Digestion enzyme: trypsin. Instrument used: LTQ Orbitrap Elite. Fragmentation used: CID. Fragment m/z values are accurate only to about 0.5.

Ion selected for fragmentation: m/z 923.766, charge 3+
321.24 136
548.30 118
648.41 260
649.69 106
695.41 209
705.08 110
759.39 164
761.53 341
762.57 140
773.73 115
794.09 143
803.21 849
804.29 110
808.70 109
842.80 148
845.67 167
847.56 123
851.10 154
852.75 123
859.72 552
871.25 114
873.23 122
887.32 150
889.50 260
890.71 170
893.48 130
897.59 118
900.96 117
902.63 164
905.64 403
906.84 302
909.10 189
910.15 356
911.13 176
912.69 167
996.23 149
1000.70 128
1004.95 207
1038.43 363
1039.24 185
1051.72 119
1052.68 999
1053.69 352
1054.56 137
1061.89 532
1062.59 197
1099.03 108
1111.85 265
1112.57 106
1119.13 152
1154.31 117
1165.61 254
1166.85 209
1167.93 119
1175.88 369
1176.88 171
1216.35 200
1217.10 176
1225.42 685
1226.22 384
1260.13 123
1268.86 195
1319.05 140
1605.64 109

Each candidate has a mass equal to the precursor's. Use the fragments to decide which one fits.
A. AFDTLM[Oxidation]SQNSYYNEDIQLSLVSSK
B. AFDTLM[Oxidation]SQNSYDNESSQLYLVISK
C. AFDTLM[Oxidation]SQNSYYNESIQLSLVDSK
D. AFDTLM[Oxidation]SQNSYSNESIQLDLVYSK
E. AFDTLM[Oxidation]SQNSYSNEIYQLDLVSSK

AFDTLM[Oxidation]SQNSYSNEIYQLDLVSSK, option E. Tally of matched b and y ions: 8 for A, 7 for B, 10 for C, 9 for D and 14 for E.

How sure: 99%
Marked peaks: y3 321.24, y6 648.41, y7 761.53, y8 889.50, y9 1052.68, y10 1165.61, y12++ 705.08, y18++ 1038.43, y19++ 1111.85, b5 548.30, b6 695.41, b14++ 803.21, b15++ 859.72, b17++ 1004.95, b18++ 1061.89, b19++ 1119.13, b20++ 1175.88, b21++ 1225.42, b22++ 1268.86, b8-NH3 893.48, b14-H2O++ 794.09, b17-H2O++ 996.23, b21-H2O++ 1216.35, y7 M+1 762.57, y9 M+1 1053.69